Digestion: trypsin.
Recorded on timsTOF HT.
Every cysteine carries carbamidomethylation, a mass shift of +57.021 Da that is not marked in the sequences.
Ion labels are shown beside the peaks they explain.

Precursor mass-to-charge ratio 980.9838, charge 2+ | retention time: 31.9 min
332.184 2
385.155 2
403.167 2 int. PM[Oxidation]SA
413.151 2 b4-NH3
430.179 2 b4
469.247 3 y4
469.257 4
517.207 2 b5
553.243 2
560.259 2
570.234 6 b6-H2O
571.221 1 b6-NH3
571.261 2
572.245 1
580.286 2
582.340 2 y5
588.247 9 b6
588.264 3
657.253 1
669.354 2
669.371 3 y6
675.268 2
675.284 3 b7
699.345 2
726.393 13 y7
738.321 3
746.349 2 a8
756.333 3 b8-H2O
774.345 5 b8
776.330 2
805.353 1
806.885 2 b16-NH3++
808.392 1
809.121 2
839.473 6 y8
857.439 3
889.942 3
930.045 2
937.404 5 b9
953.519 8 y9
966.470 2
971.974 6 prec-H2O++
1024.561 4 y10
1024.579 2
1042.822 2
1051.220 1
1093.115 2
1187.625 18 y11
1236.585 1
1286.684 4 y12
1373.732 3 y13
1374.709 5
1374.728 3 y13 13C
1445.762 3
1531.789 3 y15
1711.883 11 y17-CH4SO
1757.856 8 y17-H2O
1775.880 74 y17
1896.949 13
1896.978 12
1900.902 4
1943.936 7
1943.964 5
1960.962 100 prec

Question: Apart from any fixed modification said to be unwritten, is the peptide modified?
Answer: Yes. To report: oxidation on M4.

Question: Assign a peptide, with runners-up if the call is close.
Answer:
#1 ANPM[Oxidation]SASVYANLGSIHGQK (confidence 99%)